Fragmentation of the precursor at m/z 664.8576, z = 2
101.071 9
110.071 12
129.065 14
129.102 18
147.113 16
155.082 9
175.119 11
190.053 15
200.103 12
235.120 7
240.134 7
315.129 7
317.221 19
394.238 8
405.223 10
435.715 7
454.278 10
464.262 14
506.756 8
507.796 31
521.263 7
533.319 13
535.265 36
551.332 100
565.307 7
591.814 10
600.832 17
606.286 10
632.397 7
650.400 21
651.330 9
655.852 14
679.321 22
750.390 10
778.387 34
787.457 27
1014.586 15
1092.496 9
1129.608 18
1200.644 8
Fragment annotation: {"y1": 147.113, "y3": 317.221, "y4": 454.278, "y5": 551.332, "y6": 650.400, "y7": 787.457, "y7^2": 394.238, "y10": 1014.586, "y10^2": 507.796, "y11": 1129.608, "y11^2": 565.307, "y12": 1200.644, "y12^2": 600.832, "b2": 129.065, "b3": 200.103, "b4": 315.129, "b8": 679.321, "b9": 778.387, "b11^2": 506.756, "b12^2": 535.265, "b13^2": 591.814, "y1-H2O": 129.102, "a2": 101.071, "a9": 750.390, "precursor-H2O^2": 655.852, "internal PH": 235.120, "internal PHGI": 405.223, "Imm-H": 110.071}
Rank 1: GAADGGLHVPHGIK, 0.99
Modified residues: none | Monoisotopic mass: 1327.6997 Da | Precursor mass error: +0.7 ppm | Matched intensity: 82% | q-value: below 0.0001 | Protein match: Ribosomal protein RPL5 (RPL5, A0A125YYH8) | Residues: 164-177 | Precursor neutral mass: 1327.701 Da | Residues the ladder does not order: G1-A2, G5-L7

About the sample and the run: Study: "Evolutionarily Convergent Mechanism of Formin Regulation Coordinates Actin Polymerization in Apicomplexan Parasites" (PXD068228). Biological source: Toxoplasma gondii ME49. The sample: strain: ME49; extract: in-gel tryptic digest. enzyme=trypsin. Source instrument: Orbitrap Eclipse.